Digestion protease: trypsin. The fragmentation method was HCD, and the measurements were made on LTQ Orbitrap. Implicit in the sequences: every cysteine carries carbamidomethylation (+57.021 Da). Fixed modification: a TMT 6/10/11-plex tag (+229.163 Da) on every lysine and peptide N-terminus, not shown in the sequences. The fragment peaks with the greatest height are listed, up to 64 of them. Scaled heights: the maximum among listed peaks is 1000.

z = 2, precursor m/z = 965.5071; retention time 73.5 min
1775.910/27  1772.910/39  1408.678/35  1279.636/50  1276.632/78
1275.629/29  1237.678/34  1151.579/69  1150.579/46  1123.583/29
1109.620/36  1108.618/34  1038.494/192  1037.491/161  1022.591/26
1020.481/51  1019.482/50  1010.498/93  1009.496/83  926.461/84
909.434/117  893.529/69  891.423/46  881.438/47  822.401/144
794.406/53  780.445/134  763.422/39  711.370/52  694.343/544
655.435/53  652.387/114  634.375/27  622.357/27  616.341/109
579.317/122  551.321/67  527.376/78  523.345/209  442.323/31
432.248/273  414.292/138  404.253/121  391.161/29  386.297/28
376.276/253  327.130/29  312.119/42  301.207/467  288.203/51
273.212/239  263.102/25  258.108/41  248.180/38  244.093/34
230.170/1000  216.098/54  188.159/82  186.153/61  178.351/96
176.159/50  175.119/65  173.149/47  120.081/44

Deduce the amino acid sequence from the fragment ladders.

The 2+ precursor ion, m/z 965.5071, has neutral mass 1929.000 Da.

The y series is read from the C-terminus and starts from water plus a proton (19.018):
y1 376.276: +357.258 = K(+229.16)
y2 523.345: +147.069 = F
y3 652.387: +129.042 = E
y4 780.445: +128.058 = Q
y5 893.529: +113.084 = L/I
y7 1108.618: +215.089 = a gap (could be N + T, or Q + S, in either order)
MH+ minus the last y ion: 821.39 = a gap, not read here

b series, read from the N-terminus, beginning at a proton (1.007):
b1 301.207: +300.200 = A with the terminal +229.16
b2 432.248: +131.041 = M
b3 579.317: +147.069 = F
b4 694.343: +115.026 = D
b5 822.401: +128.058 = Q
b6 909.434: +87.033 = S
b7 1037.491: +128.057 = Q
b8 1150.579: +113.088 = L/I

AMFDQSQIQEFK, calculated mass 1929.007 Da, is the peptide that was matched. Telling L from I takes more than these masses.

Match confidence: almost certain
Identified fragments:
- intact tag, 230.170
- b4, 694.343
- b1, 301.207
- b2, 432.248
- y1, 376.276
- a1, 273.212
- y2, 523.345
- b7+i, 1038.494
- b7, 1037.491
- b5, 822.401
- y4, 780.445
- b3, 579.317
- a2, 404.253
- b6, 909.434
- y3, 652.387
- a7+i, 1010.498
- a7, 1009.496
- y5, 893.529
- a3, 551.321
- int. QS, 216.098
- a5, 794.406
- b7-18+i, 1020.481
- b7-18, 1019.482
- a6, 881.438
- b8, 1150.579
- b6-18, 891.423
- imm. F, 120.081
- int. QE, 258.108
- y4-17, 763.422
- y7+i, 1109.620
- y7, 1108.618
- int. DQ, 244.093
- int. FDQ, 391.161
- y3-18, 634.375
- int. FD, 263.102